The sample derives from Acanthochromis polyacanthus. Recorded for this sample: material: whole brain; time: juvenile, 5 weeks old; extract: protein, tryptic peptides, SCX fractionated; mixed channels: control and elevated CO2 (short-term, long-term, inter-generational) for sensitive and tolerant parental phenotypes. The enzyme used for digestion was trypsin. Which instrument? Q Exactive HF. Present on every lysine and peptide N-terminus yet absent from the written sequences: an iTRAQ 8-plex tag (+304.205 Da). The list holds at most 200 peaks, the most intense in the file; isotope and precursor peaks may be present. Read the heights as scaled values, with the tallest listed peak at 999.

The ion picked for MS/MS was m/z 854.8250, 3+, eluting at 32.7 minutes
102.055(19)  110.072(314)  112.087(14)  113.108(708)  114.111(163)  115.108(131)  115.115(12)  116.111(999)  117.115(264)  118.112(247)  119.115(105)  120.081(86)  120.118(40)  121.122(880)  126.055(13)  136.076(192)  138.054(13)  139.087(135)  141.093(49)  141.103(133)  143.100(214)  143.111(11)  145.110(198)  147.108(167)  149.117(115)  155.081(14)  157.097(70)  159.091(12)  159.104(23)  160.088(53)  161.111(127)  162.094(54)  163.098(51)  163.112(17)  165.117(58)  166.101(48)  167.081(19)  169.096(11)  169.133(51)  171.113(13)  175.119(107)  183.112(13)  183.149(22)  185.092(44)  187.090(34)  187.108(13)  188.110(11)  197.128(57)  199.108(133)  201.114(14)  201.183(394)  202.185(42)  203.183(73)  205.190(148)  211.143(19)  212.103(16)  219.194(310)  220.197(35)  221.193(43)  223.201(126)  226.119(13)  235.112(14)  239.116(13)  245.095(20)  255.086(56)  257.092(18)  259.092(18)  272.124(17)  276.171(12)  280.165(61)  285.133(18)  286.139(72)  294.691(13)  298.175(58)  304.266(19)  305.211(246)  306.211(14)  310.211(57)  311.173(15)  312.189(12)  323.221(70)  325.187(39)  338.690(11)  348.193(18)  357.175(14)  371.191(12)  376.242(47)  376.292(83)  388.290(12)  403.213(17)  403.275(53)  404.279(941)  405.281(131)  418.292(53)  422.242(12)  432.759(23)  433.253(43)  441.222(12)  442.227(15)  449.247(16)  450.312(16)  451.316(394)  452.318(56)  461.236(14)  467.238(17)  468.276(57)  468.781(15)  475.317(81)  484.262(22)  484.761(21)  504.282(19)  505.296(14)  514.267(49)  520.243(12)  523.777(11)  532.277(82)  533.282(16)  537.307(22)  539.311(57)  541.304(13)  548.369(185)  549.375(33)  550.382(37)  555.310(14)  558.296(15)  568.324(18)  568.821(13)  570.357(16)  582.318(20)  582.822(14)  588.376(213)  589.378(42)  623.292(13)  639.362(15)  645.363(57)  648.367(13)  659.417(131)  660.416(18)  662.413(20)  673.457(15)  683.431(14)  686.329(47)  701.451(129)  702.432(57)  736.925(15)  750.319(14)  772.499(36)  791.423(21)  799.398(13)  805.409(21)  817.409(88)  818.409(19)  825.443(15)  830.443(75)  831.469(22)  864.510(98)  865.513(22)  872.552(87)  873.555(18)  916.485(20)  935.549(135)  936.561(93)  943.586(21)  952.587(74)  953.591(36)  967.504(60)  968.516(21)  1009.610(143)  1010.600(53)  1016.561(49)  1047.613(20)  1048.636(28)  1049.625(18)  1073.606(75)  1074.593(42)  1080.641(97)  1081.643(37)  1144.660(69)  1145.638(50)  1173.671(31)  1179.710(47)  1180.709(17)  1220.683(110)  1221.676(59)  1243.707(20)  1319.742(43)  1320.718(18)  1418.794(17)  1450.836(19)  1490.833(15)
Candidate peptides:
1. VPSIYAIGDVVAGPM[+15.9949]LAHK (confidence 99%)
Theoretical neutral mass: 2561.4501 Da
Precursor error: +1.2 ppm
Bond coverage: 14 of 18
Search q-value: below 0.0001
Measured neutral mass: 2561.453 Da
Peak labels:
451.32 → y(1)
294.69 → y(2)++
659.42 → y(3)
772.50 → y(4)
1073.61 → y(7)
537.31 → y(7)++
1144.66 → y(8)
1243.71 → y(9)
404.28 → b(1)
588.38 → b(3)
701.45 → b(4)
864.51 → b(5)
935.55 → b(6)
1048.64 → b(7)
1220.68 → b(9)
1319.74 → b(10)
1418.79 → b(11)
952.59 → y(6)-CH4SO
1009.61 → y(7)-CH4SO
1080.64 → y(8)-CH4SO
1179.71 → y(9)-CH4SO
1450.84 → y(12)-CH4SO
570.36 → b(3)-H2O
683.43 → b(4)-H2O
376.29 → a(1)
673.46 → a(4)
226.12 → internal AGP
272.12 → internal GDV
280.17 → internal PSI-H2O
286.14 → internal IGD
298.18 → internal PSI
325.19 → internal VAGP
348.19 → internal IYA
357.18 → internal AIGD
371.19 → internal GDVV
461.24 → internal PSIY
532.28 → internal PSIYA
645.36 → internal PSIYAI
110.07 → immonium H
136.08 → immonium Y
305.21 → tag ion
113.11 → reporter
114.11 → reporter
115.11 → reporter
115.12 → reporter
116.11 → reporter
117.12 → reporter
118.11 → reporter
119.12 → reporter
120.12 → reporter
121.12 → reporter
306.21 → tag ion M+1
405.28 → b(1) M+1
452.32 → y(1) M+1
533.28 → internal PSIYA M+1
589.38 → b(3) M+1
660.42 → y(3) M+1
865.51 → b(5) M+1
936.56 → b(6) M+1
953.59 → y(6)-CH4SO M+1
1081.64 → y(8)-CH4SO M+1
1180.71 → y(9)-CH4SO M+1